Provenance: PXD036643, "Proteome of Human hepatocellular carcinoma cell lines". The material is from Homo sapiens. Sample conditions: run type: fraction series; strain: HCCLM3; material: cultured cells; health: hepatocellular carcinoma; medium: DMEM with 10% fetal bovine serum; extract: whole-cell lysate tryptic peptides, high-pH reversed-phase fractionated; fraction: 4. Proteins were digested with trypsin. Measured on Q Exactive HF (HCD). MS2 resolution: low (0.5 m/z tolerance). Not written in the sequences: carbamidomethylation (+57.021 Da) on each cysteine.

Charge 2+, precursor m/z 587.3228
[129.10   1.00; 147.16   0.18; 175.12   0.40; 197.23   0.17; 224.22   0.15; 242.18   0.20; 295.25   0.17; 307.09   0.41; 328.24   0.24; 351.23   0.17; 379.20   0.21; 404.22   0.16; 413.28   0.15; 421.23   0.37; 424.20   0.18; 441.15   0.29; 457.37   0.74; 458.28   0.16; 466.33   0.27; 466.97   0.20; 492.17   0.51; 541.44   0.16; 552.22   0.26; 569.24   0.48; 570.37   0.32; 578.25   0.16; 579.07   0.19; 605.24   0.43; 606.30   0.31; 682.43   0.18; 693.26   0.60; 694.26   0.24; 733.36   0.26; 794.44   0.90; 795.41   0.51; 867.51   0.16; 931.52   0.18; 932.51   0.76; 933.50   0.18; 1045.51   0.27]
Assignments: 147.16 [y1 +K] | 307.09 [y2 +C] | 421.23 [y3 +N] | 492.17 [y4 +A] | 605.24 [y5 +I] | 733.36 [y6 +Q] | 932.51 [y8 +AQ] | 466.97 [y8++] | 1045.51 [y9 +L] | 242.18 [b2 +KL] | 441.15 [b4 +AQ] | 569.24 [b5 +Q] | 682.43 [b6 +I] | 867.51 [b8 +AN] | 129.10 [y1-H2O] | 404.22 [y3-NH3] | 224.22 [b2-H2O] | 295.25 [b3-H2O] | 424.20 [b4-NH3] | 552.22 [b5-NH3] | 413.28 [a4] | 578.25 [precursor-H2O++] | 933.50 [y8 isotope]
Peptide call: KLAQQIANCK - 99%
Molecular formula: C49H88N16O15S
Error: -2.2 ppm
Cleavages seen: 8 of 9
Protein match: E3 ubiquitin-protein ligase Midline-1 (MID1, O15344)
Position in protein: 294-303
Residues the ladder does not order: A3-Q4